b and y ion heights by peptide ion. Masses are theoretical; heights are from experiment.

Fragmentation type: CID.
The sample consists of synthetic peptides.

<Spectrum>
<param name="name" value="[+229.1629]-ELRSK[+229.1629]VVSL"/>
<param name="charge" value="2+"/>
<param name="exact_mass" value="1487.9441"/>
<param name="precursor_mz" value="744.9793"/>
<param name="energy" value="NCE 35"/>
<mz>359.213 472.297 509.335 536.848 565.877 586.382 628.398 635.916 679.432 715.430 774.529 861.561 1017.662 1072.688 1130.746 1171.756 1270.825</mz>
<rel_int>9 4 16 21 100 65 13 96 59 34 5 15 4 1 9 2 2</rel_int>
<label>"b1" "b2" "y7++" "b5++" "y8++" "b6++" "b3" "b7++" "b8++" "b4" "y5" "y6" "y7" "b5" "y8" "b6" "b7"</label>
</Spectrum>

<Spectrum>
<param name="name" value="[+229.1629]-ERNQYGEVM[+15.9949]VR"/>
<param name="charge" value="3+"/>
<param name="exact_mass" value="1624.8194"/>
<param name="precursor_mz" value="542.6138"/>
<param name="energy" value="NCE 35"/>
<mz>175.119 258.161 274.187 315.182 353.681 359.213 379.211 421.223 435.213 460.743 489.254 499.242 515.314 520.291 553.775 603.309 629.357 634.314 649.334 676.827 706.355 726.361 869.419 920.479 977.500 997.477 1106.543 1111.520 1205.611</mz>
<rel_int>19 24 11 43 3 12 16 28 5 17 26 3 75 99 85 100 5 15 12 94 67 70 17 2 1 6 2 6 1</rel_int>
<label>"y1" "b2++" "y2" "b3++" "y6++" "b1" "b4++" "y3" "y7++" "b5++" "b6++" "y8++" "b2" "y4" "b7++" "b8++" "b3" "y10++" "y5" "b9++" "y6" "b10++" "y7" "b5" "b6" "y8" "b7" "y9" "b8"</label>
</Spectrum>

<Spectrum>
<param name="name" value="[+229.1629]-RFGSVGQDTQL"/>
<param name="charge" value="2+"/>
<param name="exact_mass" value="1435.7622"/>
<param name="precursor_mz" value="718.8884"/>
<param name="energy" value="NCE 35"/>
<mz>386.271 481.274 538.788 589.312 590.361 604.294 653.341 661.315 677.393 760.384 776.462 833.483 961.542 1076.569 1177.616</mz>
<rel_int>2 5 100 9 1 1 39 4 3 2 3 2 2 5 2</rel_int>
<label>"b1" "b7++" "b8++" "b9++" "b3" "y5" "b10++" "y6" "b4" "y7" "b5" "b6" "b7" "b8" "b9"</label>
</Spectrum>

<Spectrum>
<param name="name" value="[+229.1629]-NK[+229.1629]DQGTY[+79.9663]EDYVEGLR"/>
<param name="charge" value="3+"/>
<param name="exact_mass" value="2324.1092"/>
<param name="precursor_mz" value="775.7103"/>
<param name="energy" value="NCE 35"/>
<mz>287.171 288.203 344.213 345.224 351.239 408.753 472.782 474.267 490.738 501.293 551.816 573.336 612.253 662.776 673.331 691.287 701.471 736.399 737.853 755.317 795.366 812.830 816.498 851.426 876.898 926.432 944.557 980.468 991.459 1001.578 1019.464 1076.006 1102.626 1223.498 1324.546 1381.567 1474.698</mz>
<rel_int>1 1 3 17 4 91 23 7 3 11 5 6 2 4 6 5 8 40 100 45 43 1 13 14 17 5 7 7 26 4 10 11 1 3 2 6 7</rel_int>
<label>"y5++" "y2" "b1" "y3" "b2++" "b3++" "b4++" "y4" "y8++" "b5++" "b6++" "y5" "y9++" "y10++" "b7++" "y11++" "b2" "y6" "b8++" "y12++" "b9++" "y13++" "b3" "y7" "b10++" "b11++" "b4" "y8" "y14++" "b5" "b13++" "b14++" "b6" "y9" "y10" "y11" "b8"</label>
</Spectrum>

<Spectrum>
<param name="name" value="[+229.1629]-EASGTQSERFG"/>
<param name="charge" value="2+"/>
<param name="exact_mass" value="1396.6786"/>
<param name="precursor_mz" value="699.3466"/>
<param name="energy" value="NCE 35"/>
<mz>223.108 359.213 362.175 379.209 412.698 430.250 484.725 508.251 517.282 520.244 574.303 588.296 595.283 661.831 675.351 723.342 803.410 824.390 881.411 890.442 968.443 1019.484 1039.480</mz>
<rel_int>4 34 11 28 1 17 4 5 16 1 27 100 11 15 27 7 32 4 22 19 24 44 53</rel_int>
<label>"y2" "b1" "y6++" "y3" "y7++" "b2" "y9++" "y4" "b3" "y10++" "b4" "b9++" "y5" "b10++" "b5" "y6" "b6" "y7" "y8" "b7" "y9" "b8" "y10"</label>
</Spectrum>

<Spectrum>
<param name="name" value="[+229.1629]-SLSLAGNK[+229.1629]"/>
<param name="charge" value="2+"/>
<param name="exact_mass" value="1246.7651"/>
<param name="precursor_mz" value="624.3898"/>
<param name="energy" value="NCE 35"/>
<mz>317.202 376.276 430.286 466.292 490.319 517.318 547.340 618.377 630.402 701.440 731.461 758.461 818.493 872.504 931.577</mz>
<rel_int>43 45 45 2 21 73 100 49 30 69 49 22 80 25 38</rel_int>
<label>"b1" "y1" "b2" "y7++" "y2" "b3" "y3" "y4" "b4" "b5" "y5" "b6" "y6" "b7" "y7"</label>
</Spectrum>

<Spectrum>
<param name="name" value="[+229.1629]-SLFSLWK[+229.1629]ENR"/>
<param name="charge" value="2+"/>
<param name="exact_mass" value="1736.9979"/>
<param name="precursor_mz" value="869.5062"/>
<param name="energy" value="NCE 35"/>
<mz>289.162 317.202 418.204 430.286 577.355 581.333 654.867 660.908 664.387 711.409 725.429 775.462 777.471 782.450 961.542 963.550 1074.626 1161.658 1308.726 1320.808 1421.810 1449.851 1563.894</mz>
<rel_int>47 27 13 53 60 13 20 40 53 20 53 47 67 53 80 27 27 100 67 27 40 93 53</rel_int>
<label>"y2" "b1" "y3" "b2" "b3" "y7++" "y8++" "b7++" "b4" "y9++" "b8++" "y4" "b5" "b9++" "y5" "b6" "y6" "y7" "y8" "b7" "y9" "b8" "b9"</label>
</Spectrum>

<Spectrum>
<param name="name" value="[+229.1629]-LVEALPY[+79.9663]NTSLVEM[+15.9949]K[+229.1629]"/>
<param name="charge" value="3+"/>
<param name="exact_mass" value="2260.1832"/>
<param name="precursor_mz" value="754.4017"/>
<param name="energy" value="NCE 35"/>
<mz>326.681 343.254 376.276 432.757 442.323 476.273 523.311 571.365 583.818 642.402 652.354 705.333 755.486 845.920 852.539 864.506 910.441 951.538 959.975 1052.586 1095.569 1166.629 1209.612 1310.660 1397.692 1510.776 1609.844</mz>
<rel_int>5 7 34 4 4 5 30 19 2 100 80 6 2 3 1 9 1 9 1 4 4 3 3 3 2 4 2</rel_int>
<label>"y3++" "b1" "y1" "y5++" "b2" "y6++" "y2" "b3" "y8++" "b4" "y3" "y9++" "b5" "y12++" "b6" "y5" "y13++" "y6" "y14++" "y7" "b7" "y8" "b8" "b9" "b10" "b11" "b12"</label>
</Spectrum>

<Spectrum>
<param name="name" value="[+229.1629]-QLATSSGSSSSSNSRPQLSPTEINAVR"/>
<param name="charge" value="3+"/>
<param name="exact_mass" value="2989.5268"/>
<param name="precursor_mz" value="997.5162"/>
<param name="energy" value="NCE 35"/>
<mz>358.229 471.313 542.350 572.352 643.398 662.865 701.394 730.430 740.915 784.431 817.462 833.913 841.453 874.483 882.440 884.969 899.495 928.485 946.469 961.515 972.001 986.527 1015.517 1046.527 1048.547 1059.033 1087.543 1095.053 1099.611 1131.059 1135.579 1145.577 1174.575 1210.099 1222.611 1225.099 1260.618 1266.641 1309.643 1317.160 1323.662 1324.722 1359.181 1408.715</mz>
<rel_int>3 4 5 5 2 1 2 3 2 2 3 7 4 1 1 4 3 3 5 100 6 4 1 3 2 1 3 2 2 6 2 3 9 7 2 13 13 2 2 18 4 7 3 9</rel_int>
<label>"b1" "b2" "b3" "y5" "b4" "y12++" "y6" "b5" "y13++" "y14++" "b6" "b15++" "y15++" "b7" "b16++" "y16++" "y8" "y17++" "b17++" "b8" "y18++" "y9" "y19++" "b19++" "b9" "y20++" "y21++" "b20++" "y10" "y22++" "b10" "b21++" "y23++" "b22++" "b11" "y24++" "y25++" "b23++" "b12" "y26++" "b24++" "y12" "b25++" "b26++"</label>
</Spectrum>

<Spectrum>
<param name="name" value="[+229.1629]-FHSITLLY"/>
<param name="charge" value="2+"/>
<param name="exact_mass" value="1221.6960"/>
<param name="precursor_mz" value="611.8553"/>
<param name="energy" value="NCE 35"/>
<mz>295.165 357.710 408.249 464.776 509.297 514.298 521.318 601.330 714.414 815.461 928.545 1041.629</mz>
<rel_int>6 3 23 80 2 2 100 1 9 6 13 1</rel_int>
<label>"y2" "b4++" "y3" "b6++" "y4" "b2" "b7++" "b3" "b4" "b5" "b6" "b7"</label>
</Spectrum>

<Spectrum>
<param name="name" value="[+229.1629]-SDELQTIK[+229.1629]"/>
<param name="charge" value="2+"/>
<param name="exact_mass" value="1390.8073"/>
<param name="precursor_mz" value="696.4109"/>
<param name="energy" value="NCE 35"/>
<mz>317.202 359.737 376.276 432.229 489.360 561.272 590.407 674.356 718.466 802.414 831.550 903.462 960.593 1016.546 1075.620</mz>
<rel_int>11 3 87 100 34 66 53 80 34 50 54 38 79 38 18</rel_int>
<label>"b1" "y4++" "y1" "b2" "y2" "b3" "y3" "b4" "y4" "b5" "y5" "b6" "y6" "b7" "y7"</label>
</Spectrum>

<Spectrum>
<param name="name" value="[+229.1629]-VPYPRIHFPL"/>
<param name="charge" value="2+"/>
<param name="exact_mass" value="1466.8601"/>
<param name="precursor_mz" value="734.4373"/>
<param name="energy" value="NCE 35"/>
<mz>229.155 329.239 376.223 421.758 513.282 546.829 570.322 589.355 620.364 668.890 686.407 842.509 879.520 955.593 1042.583 1092.652 1139.636 1239.720</mz>
<rel_int>3 29 2 1 4 10 1 4 30 11 1 2 5 5 1 4 100 11</rel_int>
<label>"y2" "b1" "y3" "b5++" "y4" "b7++" "y9++" "b3" "b8++" "b9++" "b4" "b5" "y7" "b6" "y8" "b7" "y9" "b8"</label>
</Spectrum>

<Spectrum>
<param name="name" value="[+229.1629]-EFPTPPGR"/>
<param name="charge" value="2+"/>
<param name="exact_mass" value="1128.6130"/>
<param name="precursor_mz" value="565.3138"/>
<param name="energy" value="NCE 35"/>
<mz>175.119 232.140 312.677 329.193 359.213 426.246 506.281 527.294 603.334 624.346 704.382 771.415 801.434 955.509</mz>
<rel_int>6 1 7 5 71 35 79 6 8 92 100 85 2 20</rel_int>
<label>"y1" "y2" "y6++" "y3" "b1" "y4" "b2" "y5" "b3" "y6" "b4" "y7" "b5" "b7"</label>
</Spectrum>